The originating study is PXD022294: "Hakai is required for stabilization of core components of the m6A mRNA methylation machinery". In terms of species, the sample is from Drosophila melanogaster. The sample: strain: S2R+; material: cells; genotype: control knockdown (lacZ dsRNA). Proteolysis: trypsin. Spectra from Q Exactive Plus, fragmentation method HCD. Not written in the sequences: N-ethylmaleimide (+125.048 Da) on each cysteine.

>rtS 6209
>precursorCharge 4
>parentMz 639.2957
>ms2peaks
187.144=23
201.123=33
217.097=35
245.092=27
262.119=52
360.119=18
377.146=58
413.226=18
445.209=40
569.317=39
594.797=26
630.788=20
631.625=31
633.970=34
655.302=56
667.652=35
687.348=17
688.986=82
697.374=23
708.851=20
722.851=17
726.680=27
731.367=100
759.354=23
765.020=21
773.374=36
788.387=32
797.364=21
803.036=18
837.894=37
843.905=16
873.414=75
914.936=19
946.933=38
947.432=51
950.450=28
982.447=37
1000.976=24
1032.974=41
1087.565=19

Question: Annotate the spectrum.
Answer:
594.80  y9^2+
708.85  y11^2+ +LD
773.37  y12^2+ +E
837.89  y13^2+ +E
873.41  y14^2+ +A
946.93  y15^2+ +M[Oxidation]
631.63  y15^3+
982.45  y16^2+ +A
655.30  y16^3+
1032.97  y17^2+ +T
688.99  y17^3+
726.68  y18^3+ +L
765.02  y19^3+ +D
803.04  y20^3+ +N
262.12  b2 +FN
377.15  b3 +D
914.94  y15-CH4SO^2+
950.45  y16-CH4SO^2+
1000.98  y17-CH4SO^2+
245.09  b2-NH3
360.12  b3-NH3
947.43  y15^2+ isotope

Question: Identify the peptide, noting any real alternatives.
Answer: {"FNDLTAM[Oxidation]AEELDRENYHGKER": "99%"}
Another precursor seems to contribute: LTQNPNYYNLQGVTHR [z=3] - y3 413.23, y5 569.32, y6 697.37, y9 1087.57